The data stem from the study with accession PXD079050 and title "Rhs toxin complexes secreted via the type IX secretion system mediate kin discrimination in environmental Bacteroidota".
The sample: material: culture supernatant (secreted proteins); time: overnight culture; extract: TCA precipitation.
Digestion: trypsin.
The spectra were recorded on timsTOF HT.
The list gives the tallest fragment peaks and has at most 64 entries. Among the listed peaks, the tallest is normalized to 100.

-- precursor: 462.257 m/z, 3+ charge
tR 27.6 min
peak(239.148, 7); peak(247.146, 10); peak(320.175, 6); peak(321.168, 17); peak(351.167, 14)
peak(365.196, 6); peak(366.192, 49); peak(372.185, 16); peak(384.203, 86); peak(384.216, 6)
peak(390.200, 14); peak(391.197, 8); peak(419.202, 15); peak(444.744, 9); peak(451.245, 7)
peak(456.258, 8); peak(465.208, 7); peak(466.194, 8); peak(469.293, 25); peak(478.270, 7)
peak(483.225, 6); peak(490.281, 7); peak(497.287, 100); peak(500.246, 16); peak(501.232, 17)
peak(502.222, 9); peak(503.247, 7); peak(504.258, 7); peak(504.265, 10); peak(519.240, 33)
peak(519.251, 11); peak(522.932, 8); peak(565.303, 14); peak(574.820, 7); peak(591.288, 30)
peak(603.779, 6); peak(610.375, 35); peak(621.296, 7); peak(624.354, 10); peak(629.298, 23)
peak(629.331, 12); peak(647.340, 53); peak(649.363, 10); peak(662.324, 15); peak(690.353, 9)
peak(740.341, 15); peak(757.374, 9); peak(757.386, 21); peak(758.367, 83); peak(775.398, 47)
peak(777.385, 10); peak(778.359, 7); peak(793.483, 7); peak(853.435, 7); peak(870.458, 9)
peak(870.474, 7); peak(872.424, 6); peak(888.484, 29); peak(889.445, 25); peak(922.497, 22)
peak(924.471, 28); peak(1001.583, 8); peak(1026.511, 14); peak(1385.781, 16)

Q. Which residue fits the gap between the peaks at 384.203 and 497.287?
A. For a gap of 113.084, the match is leucine or isoleucine (L/I), with residue mass 113.084.

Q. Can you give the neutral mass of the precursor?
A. (m/z − 1.00728) × 3 = 1383.749 Da.

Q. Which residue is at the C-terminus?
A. Lysine (K).

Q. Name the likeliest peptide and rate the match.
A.
- HVFIIQKENEK: 0.99

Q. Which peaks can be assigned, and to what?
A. 390.20 y3, 519.24 y4, 647.34 y5, 775.40 y6, 888.48 y7, 444.74 y7++, 574.82 y9++, 624.35 y10++, 384.20 b3, 497.29 b4, 610.38 b5, 372.19 y3-H2O, 501.23 y4-H2O, 502.22 y4-NH3, 629.33 y5-H2O, 757.39 y6-H2O, 758.37 y6-NH3, 870.47 y7-H2O, 366.19 b3-H2O, 469.29 a4, 456.26 prec-H2O+++, 247.15 internal VF, 500.25 internal QKEN

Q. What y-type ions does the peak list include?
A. y3, y4, y5, y6, y7, y9 and y10.

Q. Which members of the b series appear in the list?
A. b3, b4 and b5.

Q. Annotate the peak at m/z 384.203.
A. m/z 384.203 = b3; the first 3 residues (HVF), charge 1+.